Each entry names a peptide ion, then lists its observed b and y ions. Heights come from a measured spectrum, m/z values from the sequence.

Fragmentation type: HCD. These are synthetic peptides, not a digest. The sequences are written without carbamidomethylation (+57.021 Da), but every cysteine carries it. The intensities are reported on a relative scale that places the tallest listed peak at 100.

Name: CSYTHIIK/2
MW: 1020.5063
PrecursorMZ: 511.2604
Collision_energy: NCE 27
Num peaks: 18
147.113 68 y1
248.070 46 b2
260.197 44 y2
325.124 6 b5(2+)
373.281 19 y3
381.666 15 b6(2+)
387.729 8 y6(2+)
411.133 10 b3
431.245 6 y7(2+)
438.208 2 b7(2+)
510.340 28 y4
512.181 3 b4
611.388 50 y5
649.240 34 b5
762.324 53 b6
774.451 100 y6
861.483 52 y7
875.408 53 b7

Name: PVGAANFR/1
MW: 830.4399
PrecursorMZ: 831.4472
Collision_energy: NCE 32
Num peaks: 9
175.119 100 y1
197.128 27 b2
254.150 43 b3
322.187 26 y2
325.187 69 b4
396.224 66 b5
510.267 45 b6
635.326 20 y6
657.336 42 b7

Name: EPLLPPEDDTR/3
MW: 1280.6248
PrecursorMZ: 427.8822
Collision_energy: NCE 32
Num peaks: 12
175.119 33 y1
227.103 43 b2
276.167 27 y2
340.187 27 b3
366.662 43 y6(2+)
391.194 67 y3
415.188 80 y7(2+)
453.271 67 b4
506.221 100 y4
550.324 23 b5
635.263 47 y5
732.316 63 y6

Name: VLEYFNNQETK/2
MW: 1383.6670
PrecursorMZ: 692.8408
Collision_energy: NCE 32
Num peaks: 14
147.113 7 y1
213.160 100 b2
248.160 16 y2
342.202 32 b3
377.203 8 y3
440.712 3 y7(2+)
505.262 14 y4
522.243 4 y8(2+)
619.305 21 y5
733.348 47 y6
880.416 66 y7
1043.479 68 y8
1172.522 73 y9
1285.606 8 y10

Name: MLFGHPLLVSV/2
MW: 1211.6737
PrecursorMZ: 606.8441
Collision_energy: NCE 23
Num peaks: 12
118.086 9 y1
205.118 81 y2
245.132 13 b2
304.187 9 y3
455.254 6 b8(2+)
504.789 10 b9(2+)
548.305 10 b10(2+)
586.281 9 b5
909.502 35 b8
968.556 20 y9
1008.570 100 b9
1095.602 15 b10

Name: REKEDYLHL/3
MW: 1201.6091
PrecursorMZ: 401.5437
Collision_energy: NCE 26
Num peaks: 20
132.102 30 y1
269.161 46 y2
272.148 32 b4(2+)
273.158 3 y4(2+)
286.151 22 b2
329.661 38 b5(2+)
330.671 2 y5(2+)
382.245 18 y3
411.193 14 b6(2+)
414.246 27 b3
459.240 4 y7(2+)
467.735 25 b7(2+)
536.265 100 b8(2+)
543.289 9 b4
545.308 21 y4
658.315 13 b5
660.335 27 y5
789.378 5 y6
821.379 10 b6
934.463 16 b7

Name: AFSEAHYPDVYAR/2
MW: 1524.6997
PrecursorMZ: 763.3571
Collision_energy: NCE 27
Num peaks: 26
175.119 6 y1
219.113 7 b2
246.156 3 y2
306.145 5 b3
409.219 4 y3
435.187 5 b4
506.225 6 b5
508.288 29 y4
510.749 26 y8(2+)
546.267 16 y9(2+)
610.788 8 y10(2+)
623.315 3 y5
643.283 34 b6
654.304 38 y11(2+)
720.367 100 y6
727.839 10 y12(2+)
806.347 41 b7
883.431 58 y7
1018.427 11 b9
1020.490 39 y8
1091.527 15 y9
1117.495 4 b10
1220.569 4 y10
1280.558 2 b11
1307.601 7 y11
1351.595 3 b12

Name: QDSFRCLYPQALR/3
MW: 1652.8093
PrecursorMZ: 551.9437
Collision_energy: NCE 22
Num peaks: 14
244.093 3 b2
292.679 41 y5(2+)
359.240 3 y3
374.211 5 y6(2+)
454.208 10 b7(2+)
487.299 5 y4
535.740 19 b8(2+)
584.352 100 y5
662.353 3 y10(2+)
705.869 17 y11(2+)
747.415 7 y6
763.383 8 y12(2+)
907.409 5 b7
1070.472 5 b8

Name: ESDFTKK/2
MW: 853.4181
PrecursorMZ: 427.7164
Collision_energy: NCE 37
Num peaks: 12
147.113 95 y1
217.082 8 b2
262.166 19 y4(2+)
275.208 93 y2
319.679 7 y5(2+)
332.109 4 b3
363.195 12 y6(2+)
376.255 100 y3
523.324 74 y4
638.351 37 y5
708.320 11 b6
725.383 22 y6

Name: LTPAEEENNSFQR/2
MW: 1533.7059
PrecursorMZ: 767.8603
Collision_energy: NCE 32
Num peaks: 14
175.119 43 y1
215.139 42 b2
303.178 23 y2
450.246 21 y3
537.278 34 y4
641.314 4 b6
651.321 100 y5
660.794 21 y11(2+)
765.364 17 y6
894.406 16 y7
1023.449 18 y8
1152.492 17 y9
1223.529 10 y10
1320.582 9 y11